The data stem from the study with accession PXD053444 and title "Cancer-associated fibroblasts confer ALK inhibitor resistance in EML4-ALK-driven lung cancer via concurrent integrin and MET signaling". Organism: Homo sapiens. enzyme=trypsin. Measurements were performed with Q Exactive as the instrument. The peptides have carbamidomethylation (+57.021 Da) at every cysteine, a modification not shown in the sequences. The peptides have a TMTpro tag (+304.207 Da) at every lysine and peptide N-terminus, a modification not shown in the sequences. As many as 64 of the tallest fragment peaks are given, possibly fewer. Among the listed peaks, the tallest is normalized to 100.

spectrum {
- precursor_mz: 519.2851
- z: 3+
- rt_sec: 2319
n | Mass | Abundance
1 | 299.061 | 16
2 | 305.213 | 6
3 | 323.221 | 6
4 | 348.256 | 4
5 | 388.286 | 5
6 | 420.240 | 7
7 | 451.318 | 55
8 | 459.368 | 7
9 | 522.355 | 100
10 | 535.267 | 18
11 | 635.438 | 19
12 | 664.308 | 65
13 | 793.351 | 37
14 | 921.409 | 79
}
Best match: DDEEQIAK - very strong
Mods: only the fixed ones
Calculated mass: 1554.8386 Da
Error: -3.3 ppm
Intensity explained: 91%
Source protein: ESF1 homolog (ESF1, Q9H501)
Protein's organism: Homo sapiens
Residues whose order the peaks leave open: none
Ion assignments:
mz,ion
451.318,y1 +K
522.355,y2 +A
635.438,y3 +I
420.240,b1 +D
535.267,b2 +D
664.308,b3 +E
793.351,b4 +E
921.409,b5 +Q
305.213,whole tag